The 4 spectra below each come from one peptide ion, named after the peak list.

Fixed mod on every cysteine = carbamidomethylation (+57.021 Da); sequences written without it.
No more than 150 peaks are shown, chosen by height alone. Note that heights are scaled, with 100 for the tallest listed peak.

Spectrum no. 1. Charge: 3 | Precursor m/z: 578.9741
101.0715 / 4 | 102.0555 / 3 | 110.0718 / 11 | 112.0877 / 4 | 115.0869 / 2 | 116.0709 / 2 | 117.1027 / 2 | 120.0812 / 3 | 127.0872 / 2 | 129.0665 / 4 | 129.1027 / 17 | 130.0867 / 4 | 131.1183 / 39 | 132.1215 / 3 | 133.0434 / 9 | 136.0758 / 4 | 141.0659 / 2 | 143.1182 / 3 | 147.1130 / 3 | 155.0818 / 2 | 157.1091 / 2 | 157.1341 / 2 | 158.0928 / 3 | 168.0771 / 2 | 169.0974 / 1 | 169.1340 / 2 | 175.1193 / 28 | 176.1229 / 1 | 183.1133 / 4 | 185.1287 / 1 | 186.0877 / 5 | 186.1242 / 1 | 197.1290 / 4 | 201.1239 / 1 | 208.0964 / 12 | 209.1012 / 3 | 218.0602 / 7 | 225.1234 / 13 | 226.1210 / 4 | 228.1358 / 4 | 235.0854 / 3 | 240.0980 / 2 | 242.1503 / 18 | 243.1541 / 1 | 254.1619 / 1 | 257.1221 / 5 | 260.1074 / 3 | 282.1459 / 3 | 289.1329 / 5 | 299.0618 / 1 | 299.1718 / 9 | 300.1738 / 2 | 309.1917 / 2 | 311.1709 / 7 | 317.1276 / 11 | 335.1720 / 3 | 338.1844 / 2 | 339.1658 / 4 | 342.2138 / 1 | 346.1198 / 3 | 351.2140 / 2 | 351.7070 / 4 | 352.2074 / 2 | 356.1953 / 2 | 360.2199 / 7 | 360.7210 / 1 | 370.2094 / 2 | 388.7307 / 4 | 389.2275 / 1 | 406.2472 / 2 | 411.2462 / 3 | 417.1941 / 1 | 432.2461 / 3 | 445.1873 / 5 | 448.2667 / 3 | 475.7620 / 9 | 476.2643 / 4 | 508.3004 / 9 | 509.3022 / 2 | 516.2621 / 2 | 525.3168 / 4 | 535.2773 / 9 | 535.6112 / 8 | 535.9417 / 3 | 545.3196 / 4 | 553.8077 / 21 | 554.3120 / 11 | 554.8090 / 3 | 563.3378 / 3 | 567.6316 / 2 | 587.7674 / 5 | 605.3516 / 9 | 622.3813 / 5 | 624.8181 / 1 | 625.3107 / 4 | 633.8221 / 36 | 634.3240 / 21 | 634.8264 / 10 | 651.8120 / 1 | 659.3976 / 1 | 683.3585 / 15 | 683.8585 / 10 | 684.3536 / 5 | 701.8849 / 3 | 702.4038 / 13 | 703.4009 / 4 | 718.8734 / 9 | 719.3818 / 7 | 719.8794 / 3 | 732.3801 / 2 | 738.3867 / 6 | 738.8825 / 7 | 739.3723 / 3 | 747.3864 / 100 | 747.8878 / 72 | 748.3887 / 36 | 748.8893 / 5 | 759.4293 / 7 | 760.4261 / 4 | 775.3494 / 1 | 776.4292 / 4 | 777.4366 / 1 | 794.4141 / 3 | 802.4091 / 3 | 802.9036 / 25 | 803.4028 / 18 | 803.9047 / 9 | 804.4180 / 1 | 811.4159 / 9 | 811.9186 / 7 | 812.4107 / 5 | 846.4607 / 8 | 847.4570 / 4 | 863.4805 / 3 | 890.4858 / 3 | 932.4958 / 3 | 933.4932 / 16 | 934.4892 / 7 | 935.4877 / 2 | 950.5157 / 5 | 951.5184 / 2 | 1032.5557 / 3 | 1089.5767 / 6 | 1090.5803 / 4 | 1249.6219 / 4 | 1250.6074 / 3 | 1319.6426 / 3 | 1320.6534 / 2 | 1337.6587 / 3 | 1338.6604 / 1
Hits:
1. LQGAVCGVSSGPPPPRR (prob. 99%)
Modifications: only the fixed ones
Monoisotopic mass: 1733.8995 Da
Fragment assignments: imm. Q (101.0715); imm. R-NH3 (112.0877); int(GP-CO) (127.0872); int(GA) (129.0665); imm. C(cam) (133.0434); int(GP) (155.0818); y_1-H2O (157.1091); y_1-NH3 (158.0928); y_1 (175.1193); y_1 isotope (176.1229); int(QG) (186.0877); int(CG) (218.0602); b_2-NH3 (225.1234); int(GAV) (228.1358); b_2 (242.1503); b_2 isotope (243.1541); int(PR) (254.1619); int(VC) (260.1074); b_3-NH3 (282.1459); b_3 (299.1718); b_3 isotope (300.1738); int(VCG) (317.1276); int(SGPP) (339.1658); a_4 (342.2138); int(PPR) (351.2140); y_6-NH3++ (351.7070); y_6-NH3++ isotope (352.2074); int(QGAV) (356.1953); y_6++ (360.2199); y_6++ isotope (360.7210); b_4 (370.2094); y_7++ (388.7307); y_3-NH3 (411.2462); y_8++ (432.2461); int(PPPR) (448.2667); y_9++ (475.7620); y_9++ isotope (476.2643); y_4-NH3 (508.3004); y_4-NH3 isotope (509.3022); int(PPPPR) (545.3196); y_11++ (553.8077); y_11++ isotope (554.3120); y_11++ 2nd isotope (554.8090); y_5-NH3 (605.3516); y_5 (622.3813); y_12-H2O++ (624.8181); y_12-NH3++ (625.3107); y_12++ (633.8221); y_12++ isotope (634.3240); y_12++ 2nd isotope (634.8264); y_13++ (683.3585); y_13++ isotope (683.8585); y_6-NH3 (702.4038); y_6-NH3 isotope (703.4009); y_14++ (718.8734); y_15-H2O++ (738.3867); y_15-H2O++ isotope (738.8825); y_15++ (747.3864); y_15++ isotope (747.8878); y_15++ 2nd isotope (748.3887); y_15++ 3rd isotope (748.8893); y_7-NH3 (759.4293); y_7-NH3 isotope (760.4261); y_16-H2O++ (802.4091); y_16-NH3++ (802.9036); y_16-NH3++ isotope (803.4028); y_16-NH3++ 2nd isotope (803.9047); y_16++ (811.4159); y_16++ isotope (811.9186); y_8-NH3 (846.4607); y_8-NH3 isotope (847.4570); y_8 (863.4805); y_9-NH3 (933.4932); y_9-NH3 isotope (934.4892); y_9-NH3 2nd isotope (935.4877); y_9 (950.5157); y_9 isotope (951.5184); y_10-NH3 (1032.5557); y_11-NH3 (1089.5767); y_11-NH3 isotope (1090.5803); y_12-NH3 (1249.6219)

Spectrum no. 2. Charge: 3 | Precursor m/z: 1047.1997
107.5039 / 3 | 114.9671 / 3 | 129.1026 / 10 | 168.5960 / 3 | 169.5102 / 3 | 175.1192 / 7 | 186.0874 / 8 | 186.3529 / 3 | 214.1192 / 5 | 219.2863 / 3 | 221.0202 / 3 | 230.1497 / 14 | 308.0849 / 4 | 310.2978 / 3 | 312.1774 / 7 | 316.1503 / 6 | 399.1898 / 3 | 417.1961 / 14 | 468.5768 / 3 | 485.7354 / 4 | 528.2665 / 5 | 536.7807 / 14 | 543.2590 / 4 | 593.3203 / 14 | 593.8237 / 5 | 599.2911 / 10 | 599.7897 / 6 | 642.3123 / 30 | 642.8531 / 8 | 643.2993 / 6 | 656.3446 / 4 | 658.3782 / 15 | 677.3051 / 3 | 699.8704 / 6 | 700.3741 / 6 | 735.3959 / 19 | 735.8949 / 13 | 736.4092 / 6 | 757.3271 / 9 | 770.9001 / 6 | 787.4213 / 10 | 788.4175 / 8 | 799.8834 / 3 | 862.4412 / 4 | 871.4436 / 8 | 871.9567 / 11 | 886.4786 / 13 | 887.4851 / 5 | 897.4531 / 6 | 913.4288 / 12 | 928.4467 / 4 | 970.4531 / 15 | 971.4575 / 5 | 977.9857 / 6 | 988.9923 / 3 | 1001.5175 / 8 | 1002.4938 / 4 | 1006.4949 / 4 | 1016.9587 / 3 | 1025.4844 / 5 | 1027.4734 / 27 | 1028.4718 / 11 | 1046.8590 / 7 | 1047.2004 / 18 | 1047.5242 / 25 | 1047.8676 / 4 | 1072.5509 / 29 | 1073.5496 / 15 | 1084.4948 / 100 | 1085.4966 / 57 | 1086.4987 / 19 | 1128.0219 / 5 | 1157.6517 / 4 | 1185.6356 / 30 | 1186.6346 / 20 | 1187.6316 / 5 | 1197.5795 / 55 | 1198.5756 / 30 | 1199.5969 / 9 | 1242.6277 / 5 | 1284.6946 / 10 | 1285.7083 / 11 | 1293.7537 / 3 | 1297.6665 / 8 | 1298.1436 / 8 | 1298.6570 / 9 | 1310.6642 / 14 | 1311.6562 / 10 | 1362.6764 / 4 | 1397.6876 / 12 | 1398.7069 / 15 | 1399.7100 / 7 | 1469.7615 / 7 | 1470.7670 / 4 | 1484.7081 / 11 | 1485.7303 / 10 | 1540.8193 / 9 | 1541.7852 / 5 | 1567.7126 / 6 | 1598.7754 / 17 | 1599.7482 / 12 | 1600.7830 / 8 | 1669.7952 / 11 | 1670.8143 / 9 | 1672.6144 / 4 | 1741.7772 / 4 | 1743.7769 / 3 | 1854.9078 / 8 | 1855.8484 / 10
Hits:
1. SDITKLEVDAIVNAANSSLLGGGGVDGCIHR with an M+1 precursor (prob. 85%)
Modifications: only the fixed ones
Monoisotopic mass: 3137.5775 Da
Fragment assignments: y_1 (175.1192); int(NA) (186.0874); int(VN) (214.1192); int(TK) (230.1497); y_2 (312.1774); b_3 (316.1503); b_4-H2O (399.1898); b_4 (417.1961); y_9++ (485.7354); b_5-NH3 (528.2665); b_10++ (536.7807); b_11++ (593.3203); b_11++ isotope (593.8237); y_12++ (599.2911); y_12++ isotope (599.7897); y_5 (642.3123); b_12++ (642.8531); b_6 (658.3782); b_13++ (699.8704); b_13++ isotope (700.3741); b_14++ (735.3959); b_14++ isotope (735.8949); y_6 (757.3271); b_15++ (770.9001); b_7 (787.4213); b_7 isotope (788.4175); y_16++ (799.8834); b_17-H2O++ (862.4412); b_17++ (871.4436); b_8 (886.4786); b_8 isotope (887.4851); y_8 (913.4288); y_9 (970.4531); y_9 isotope (971.4575); b_9 (1001.5175); y_10 (1027.4734); y_10 isotope (1028.4718); parent+++ (1046.8590); parent+++ isotope (1047.2004); b_10 (1072.5509); b_10 isotope (1073.5496); y_11 (1084.4948); y_11 isotope (1085.4966); y_11 2nd isotope (1086.4987); b_11 (1185.6356); b_11 isotope (1186.6346); b_11 2nd isotope (1187.6316); y_12 (1197.5795); y_12 isotope (1198.5756); b_12 (1284.6946); b_12 isotope (1285.7083); y_26++ (1297.6665); y_13 (1310.6642); y_13 isotope (1311.6562); y_14 (1397.6876); b_14 (1469.7615); b_14 isotope (1470.7670); y_15 (1484.7081); b_15 (1540.8193); y_16 (1598.7754); y_17 (1669.7952); y_19 (1854.9078)

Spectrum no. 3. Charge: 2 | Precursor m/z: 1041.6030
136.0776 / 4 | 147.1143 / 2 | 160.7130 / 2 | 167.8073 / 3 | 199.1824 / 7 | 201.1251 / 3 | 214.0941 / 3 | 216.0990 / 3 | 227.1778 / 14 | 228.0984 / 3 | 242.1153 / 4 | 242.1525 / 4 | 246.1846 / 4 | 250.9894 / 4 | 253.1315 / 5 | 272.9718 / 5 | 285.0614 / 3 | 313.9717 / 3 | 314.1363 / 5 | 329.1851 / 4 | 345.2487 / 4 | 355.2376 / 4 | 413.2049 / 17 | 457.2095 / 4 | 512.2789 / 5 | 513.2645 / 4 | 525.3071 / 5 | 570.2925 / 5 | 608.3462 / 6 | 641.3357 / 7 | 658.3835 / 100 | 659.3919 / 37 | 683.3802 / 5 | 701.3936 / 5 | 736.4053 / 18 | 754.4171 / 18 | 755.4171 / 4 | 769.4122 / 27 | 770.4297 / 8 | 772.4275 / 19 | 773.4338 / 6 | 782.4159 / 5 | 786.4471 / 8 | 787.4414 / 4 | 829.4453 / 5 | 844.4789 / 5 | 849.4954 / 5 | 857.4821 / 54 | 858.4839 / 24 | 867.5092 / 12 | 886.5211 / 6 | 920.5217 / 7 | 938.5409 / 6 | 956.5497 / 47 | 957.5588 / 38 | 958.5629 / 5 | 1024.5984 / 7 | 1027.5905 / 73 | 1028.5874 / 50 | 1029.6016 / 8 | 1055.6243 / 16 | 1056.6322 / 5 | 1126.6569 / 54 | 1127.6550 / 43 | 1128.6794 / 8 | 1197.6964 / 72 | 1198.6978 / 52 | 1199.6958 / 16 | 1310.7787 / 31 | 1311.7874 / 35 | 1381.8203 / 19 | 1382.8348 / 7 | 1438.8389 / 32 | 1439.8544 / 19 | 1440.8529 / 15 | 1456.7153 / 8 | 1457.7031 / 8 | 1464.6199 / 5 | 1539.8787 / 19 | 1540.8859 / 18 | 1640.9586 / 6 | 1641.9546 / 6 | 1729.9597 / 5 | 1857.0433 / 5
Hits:
1. LLAGSTTGALAVAVAQPTDVVK (prob. 99%)
Modifications: none
Monoisotopic mass: 2081.1732 Da
Fragment assignments: y_1 (147.1143); a_2 (199.1824); int(AGS) (216.0990); b_2 (227.1778); int(LAG) (242.1525); y_2 (246.1846); int(PTD) (314.1363); int(LAGS) (329.1851); b_4 (355.2376); int(PTDV) (413.2049); int(PTDVV) (512.2789); b_6-H2O (525.3071); y_6 (658.3835); y_6 isotope (659.3919); b_8-H2O (683.3802); b_8 (701.3936); b_9-H2O (754.4171); b_9-H2O isotope (755.4171); y_7-NH3 (769.4122); b_9 (772.4275); b_9 isotope (773.4338); y_7 (786.4471); y_8 (857.4821); y_8 isotope (858.4839); b_10-H2O (867.5092); b_11-H2O (938.5409); b_11 (956.5497); b_11 isotope (957.5588); b_11 2nd isotope (958.5629); y_10 (1027.5905); y_10 isotope (1028.5874); b_12 (1055.6243); b_12 isotope (1056.6322); b_13 (1126.6569); b_13 isotope (1127.6550); y_12 (1197.6964); y_12 isotope (1198.6978); y_12 2nd isotope (1199.6958); y_13 (1310.7787); y_13 isotope (1311.7874); y_14 (1381.8203); y_14 isotope (1382.8348); y_15 (1438.8389); y_15 isotope (1439.8544); y_15 2nd isotope (1440.8529); y_16 (1539.8787); y_16 isotope (1540.8859)

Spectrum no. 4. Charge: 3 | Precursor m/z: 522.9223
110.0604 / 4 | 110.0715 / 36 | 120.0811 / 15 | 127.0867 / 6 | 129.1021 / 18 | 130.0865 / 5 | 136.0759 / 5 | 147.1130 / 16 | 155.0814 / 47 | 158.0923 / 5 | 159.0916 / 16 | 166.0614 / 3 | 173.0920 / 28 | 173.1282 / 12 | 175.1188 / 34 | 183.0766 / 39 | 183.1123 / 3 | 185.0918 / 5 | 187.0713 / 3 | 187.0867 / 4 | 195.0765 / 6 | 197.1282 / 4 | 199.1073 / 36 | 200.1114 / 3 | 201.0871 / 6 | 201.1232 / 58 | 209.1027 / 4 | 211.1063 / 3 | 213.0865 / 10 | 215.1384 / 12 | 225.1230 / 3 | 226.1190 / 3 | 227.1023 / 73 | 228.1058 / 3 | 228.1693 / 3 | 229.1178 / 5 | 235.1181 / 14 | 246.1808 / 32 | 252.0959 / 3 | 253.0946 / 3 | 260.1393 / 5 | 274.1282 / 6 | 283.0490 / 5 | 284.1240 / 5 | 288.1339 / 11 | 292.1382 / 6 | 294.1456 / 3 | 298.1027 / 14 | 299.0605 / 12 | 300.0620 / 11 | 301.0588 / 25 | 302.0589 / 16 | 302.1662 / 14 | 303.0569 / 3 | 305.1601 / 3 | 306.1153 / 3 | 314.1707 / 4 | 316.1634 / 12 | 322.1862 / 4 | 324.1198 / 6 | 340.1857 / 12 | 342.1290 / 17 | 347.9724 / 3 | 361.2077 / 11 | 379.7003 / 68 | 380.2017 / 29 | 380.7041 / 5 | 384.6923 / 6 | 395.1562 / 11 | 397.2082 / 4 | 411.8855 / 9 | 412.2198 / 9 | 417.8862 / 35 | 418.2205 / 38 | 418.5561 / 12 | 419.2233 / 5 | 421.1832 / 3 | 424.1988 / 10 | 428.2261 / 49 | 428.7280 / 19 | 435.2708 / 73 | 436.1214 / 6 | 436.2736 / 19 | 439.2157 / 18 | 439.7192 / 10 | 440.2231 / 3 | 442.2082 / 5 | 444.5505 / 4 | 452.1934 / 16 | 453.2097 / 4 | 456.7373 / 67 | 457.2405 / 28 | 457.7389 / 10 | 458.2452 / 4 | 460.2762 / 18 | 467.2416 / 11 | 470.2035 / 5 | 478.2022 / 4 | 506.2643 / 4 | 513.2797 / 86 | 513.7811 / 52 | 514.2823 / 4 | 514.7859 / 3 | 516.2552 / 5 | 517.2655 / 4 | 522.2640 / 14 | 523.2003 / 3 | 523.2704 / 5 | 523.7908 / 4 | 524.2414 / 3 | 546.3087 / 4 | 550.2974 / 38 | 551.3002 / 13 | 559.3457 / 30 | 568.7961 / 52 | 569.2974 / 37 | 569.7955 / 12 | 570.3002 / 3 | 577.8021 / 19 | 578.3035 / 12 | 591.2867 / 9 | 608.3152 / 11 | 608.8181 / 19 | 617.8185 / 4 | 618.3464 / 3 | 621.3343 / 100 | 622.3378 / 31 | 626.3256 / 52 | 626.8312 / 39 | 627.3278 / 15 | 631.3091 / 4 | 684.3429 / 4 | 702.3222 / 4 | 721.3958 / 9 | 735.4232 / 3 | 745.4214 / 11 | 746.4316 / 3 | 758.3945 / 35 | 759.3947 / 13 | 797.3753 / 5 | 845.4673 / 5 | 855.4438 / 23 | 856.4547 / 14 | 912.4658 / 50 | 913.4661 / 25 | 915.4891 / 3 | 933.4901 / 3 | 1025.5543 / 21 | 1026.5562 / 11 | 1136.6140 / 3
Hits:
1. EADPQ(+0.98)LGPHADLFR (prob. 99%)
Modifications: deamidation on Q5
Monoisotopic mass: 1565.7474 Da
Fragment assignments: imm. H (110.0715); imm. F (120.0811); int(GP-CO) (127.0867); int(GP) (155.0814); y_1-NH3 (158.0923); a_2 (173.0920); y_1 (175.1188); b_2-H2O (183.0766); int(DP-CO) (185.0918); int(AD) (187.0713); int(PQ(+0.98)-CO) (199.1073); int(PQ(+0.98)-CO) isotope (200.1114); b_2 (201.0871); int(DL-CO) (201.1232); int(HA) (209.1027); int(DP) (213.0865); int(PQ(+0.98)) (227.1023); int(PQ(+0.98)) isotope (228.1058); int(DL) (229.1178); int(PH) (235.1181); int(ADP) (284.1240); int(GPH) (292.1382); b_3-H2O (298.1027); y_5-H2O++ (302.1662); y_2-NH3 (305.1601); y_2 (322.1862); int(PQ(+0.98)L) (340.1857); int(DPQ(+0.98)) (342.1290); y_6++ (379.7003); y_6++ isotope (380.2017); y_6++ 2nd isotope (380.7041); b_4-H2O (395.1562); int(PQ(+0.98)LG) (397.2082); y_11+++ (417.8862); y_11+++ isotope (418.2205); y_11+++ 2nd isotope (418.5561); int(PHAD) (421.1832); y_7++ (428.2261); y_7++ isotope (428.7280); y_3 (435.2708); y_3 isotope (436.2736); y_8++ (456.7373); y_8++ isotope (457.2405); y_8++ 2nd isotope (457.7389); y_8++ 3rd isotope (458.2452); y_9++ (513.2797); y_9++ isotope (513.7811); y_9++ 2nd isotope (514.2823); y_9++ 3rd isotope (514.7859); y_4 (550.2974); y_4 isotope (551.3002); y_10-H2O++ (568.7961); y_10-H2O++ isotope (569.2974); y_10-H2O++ 2nd isotope (569.7955); y_10-H2O++ 3rd isotope (570.3002); y_10++ (577.8021); y_10++ isotope (578.3035); y_11-NH3++ (617.8185); y_5 (621.3343); y_5 isotope (622.3378); y_11++ (626.3256); y_11++ isotope (626.8312); y_11++ 2nd isotope (627.3278); y_6 (758.3945); y_6 isotope (759.3947); y_7 (855.4438); y_7 isotope (856.4547); y_8 (912.4658); y_8 isotope (913.4661); y_9 (1025.5543); y_9 isotope (1026.5562)

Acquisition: The sample comes from Homo sapiens. Cleavage enzyme: trypsin. Tandem mass spectra were obtained by HCD.